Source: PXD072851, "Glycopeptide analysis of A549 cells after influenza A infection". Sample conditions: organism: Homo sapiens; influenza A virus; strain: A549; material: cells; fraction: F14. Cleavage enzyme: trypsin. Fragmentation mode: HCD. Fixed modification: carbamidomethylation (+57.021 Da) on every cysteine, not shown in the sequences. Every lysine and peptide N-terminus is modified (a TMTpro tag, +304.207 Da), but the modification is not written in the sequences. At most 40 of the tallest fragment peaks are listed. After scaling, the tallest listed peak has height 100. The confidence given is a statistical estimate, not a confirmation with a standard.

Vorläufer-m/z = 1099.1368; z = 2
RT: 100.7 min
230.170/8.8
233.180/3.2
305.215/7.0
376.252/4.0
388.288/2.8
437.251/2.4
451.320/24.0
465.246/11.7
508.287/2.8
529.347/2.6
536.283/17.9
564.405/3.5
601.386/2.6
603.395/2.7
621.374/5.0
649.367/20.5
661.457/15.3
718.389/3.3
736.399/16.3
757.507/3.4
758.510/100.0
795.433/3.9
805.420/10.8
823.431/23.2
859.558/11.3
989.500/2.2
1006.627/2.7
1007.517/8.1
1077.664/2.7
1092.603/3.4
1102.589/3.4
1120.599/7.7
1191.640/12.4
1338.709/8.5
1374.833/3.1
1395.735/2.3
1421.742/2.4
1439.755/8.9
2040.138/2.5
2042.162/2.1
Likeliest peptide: CALSSPSLAFTPPIK, 99%
Chemical formula: C88[13C]14H167N19[15N]4O27S; Monoisotopic mass: 2196.2474 Da; Precursor mass error: +5.3 ppm; Matched intensity: 90%; Precursor neutral mass: 2196.259 Da
Labelled peaks: y1 at 451.320; y2 at 564.405; y3 at 661.457; y4 at 758.510; y5 at 859.558; y6 at 1006.627; y7 at 1077.664; y10 at 1374.833; b1 at 465.246; b2 at 536.283; b3 at 649.367; b4 at 736.399; b5 at 823.431; b7 at 1007.517; b8 at 1120.599; b9 at 1191.640; b10 at 1338.709; b11 at 1439.755; b4-H2O at 718.389; b5-H2O at 805.420; b7-H2O at 989.500; b8-H2O at 1102.589; b11-H2O at 1421.742; a1 at 437.251; a2 at 508.287; a3 at 621.374; a5 at 795.433; a8 at 1092.603; tag ion at 305.215